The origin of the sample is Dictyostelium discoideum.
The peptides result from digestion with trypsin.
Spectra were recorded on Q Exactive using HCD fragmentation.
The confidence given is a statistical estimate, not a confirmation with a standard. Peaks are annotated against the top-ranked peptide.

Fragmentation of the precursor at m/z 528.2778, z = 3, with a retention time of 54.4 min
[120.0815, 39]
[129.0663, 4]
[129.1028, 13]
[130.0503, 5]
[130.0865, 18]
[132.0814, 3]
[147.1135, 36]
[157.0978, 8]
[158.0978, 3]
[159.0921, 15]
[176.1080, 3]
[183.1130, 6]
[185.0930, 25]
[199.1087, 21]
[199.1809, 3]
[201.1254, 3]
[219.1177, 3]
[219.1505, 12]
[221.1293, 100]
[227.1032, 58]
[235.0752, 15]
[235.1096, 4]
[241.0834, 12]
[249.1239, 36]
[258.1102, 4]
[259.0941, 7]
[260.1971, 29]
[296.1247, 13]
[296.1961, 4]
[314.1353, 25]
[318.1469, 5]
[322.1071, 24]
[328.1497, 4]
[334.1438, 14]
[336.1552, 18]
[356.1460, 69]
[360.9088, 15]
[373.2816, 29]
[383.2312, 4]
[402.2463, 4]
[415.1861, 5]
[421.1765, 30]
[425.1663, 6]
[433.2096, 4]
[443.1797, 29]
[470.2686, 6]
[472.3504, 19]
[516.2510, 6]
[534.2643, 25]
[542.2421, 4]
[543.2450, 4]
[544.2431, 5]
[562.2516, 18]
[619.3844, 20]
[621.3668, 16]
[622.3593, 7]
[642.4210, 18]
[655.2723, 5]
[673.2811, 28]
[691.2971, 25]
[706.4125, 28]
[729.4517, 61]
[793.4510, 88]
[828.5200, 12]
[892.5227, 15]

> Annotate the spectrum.
  120.0815 immonium F
  129.1028 y1-H2O
  130.0865 y1-NH3
  147.1135 y1
  157.0978 SP-CO internal
  185.0930 SP internal
  199.1087 PE-CO internal
  221.1293 a2
  227.1032 PE internal
  235.0752 SM[Oxidation] internal
  235.1096 FS internal
  241.0834 EE-H2O internal
  249.1239 b2
  259.0941 EE internal
  260.1971 y2
  296.1247 SPE-H2O internal
  314.1353 SPE internal
  318.1469 b3-H2O
  322.1071 SSM[Oxidation] internal
  334.1438 SM[Oxidation]V internal
  336.1552 b3
  356.1460 PEE internal
  373.2816 y3
  421.1765 VSSM[Oxidation] internal
  433.2096 b4
  443.1797 SPEE internal
  472.3504 y4
  544.2431 b5-H2O
  562.2516 b5
  619.3844 y5
  642.4210 y6-CH4SO
  673.2811 b6-H2O
  691.2971 b6
  706.4125 y6
  729.4517 y7-CH4SO
  793.4510 y7
  828.5200 y8-CH4SO
  892.5227 y8

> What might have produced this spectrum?
1) TFSPEEVSSM[Oxidation]VLLK - 99%

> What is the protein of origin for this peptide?
Heat shock cognate 70 kDa protein 2 (hspE-1, Q557E0), residues 112 to 125.